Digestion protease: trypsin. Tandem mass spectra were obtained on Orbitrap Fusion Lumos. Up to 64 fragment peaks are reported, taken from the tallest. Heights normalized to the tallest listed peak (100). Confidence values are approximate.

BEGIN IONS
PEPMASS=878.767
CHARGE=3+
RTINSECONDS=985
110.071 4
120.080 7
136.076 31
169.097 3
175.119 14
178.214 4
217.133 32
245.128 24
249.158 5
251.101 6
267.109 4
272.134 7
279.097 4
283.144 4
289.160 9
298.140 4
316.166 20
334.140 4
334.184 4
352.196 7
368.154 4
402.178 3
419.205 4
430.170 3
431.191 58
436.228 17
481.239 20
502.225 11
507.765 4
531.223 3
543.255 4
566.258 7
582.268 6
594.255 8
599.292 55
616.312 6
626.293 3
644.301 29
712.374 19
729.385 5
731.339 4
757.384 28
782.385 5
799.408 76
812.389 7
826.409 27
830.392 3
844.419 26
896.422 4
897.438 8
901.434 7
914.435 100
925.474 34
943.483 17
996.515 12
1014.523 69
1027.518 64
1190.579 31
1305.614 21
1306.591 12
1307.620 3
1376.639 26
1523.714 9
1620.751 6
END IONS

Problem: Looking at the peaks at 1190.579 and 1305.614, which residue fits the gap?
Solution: They sit 115.035 apart, and that matches aspartate (D) (residue mass 115.027).

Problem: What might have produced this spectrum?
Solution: LTHEYLSVAPFADYLDSIYFNR
Assignment confidence: confident
Alternative assignments: n/a

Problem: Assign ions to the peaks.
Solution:
110.071  imm(H)
120.080  imm(F)
136.076  imm(Y)
169.097  int(AP)
175.119  y1
217.133  int(PF-CO)
245.128  int(PF)
251.101  int(DY-CO)
267.109  int(HE)
272.134  y2-NH3
279.097  int(DY)
289.160  y2
316.166  int(APF)
334.140  int(FAD)
334.184  b3-H2O
352.196  b3
368.154  int(THE)
419.205  y3-NH3
430.170  int(HEY)
431.191  int(PFAD)
436.228  y3
481.239  b4
507.765  b9 2+
543.255  int(HEYL)
582.268  y4-NH3
594.255  int(PFADY)
599.292  y4
626.293  b5-H2O
644.301  b5
712.374  y5
729.385  a6
757.384  b6
782.385  y6-NH3
799.408  y6
826.409  b7-H2O
844.419  b7
896.422  y7-H2O
914.435  y7
925.474  b8-H2O
943.483  b8
996.515  b9-H2O
1014.523  b9
1027.518  y8
1190.579  y9
1305.614  y10
1376.639  y11
1523.714  y12
1620.751  y13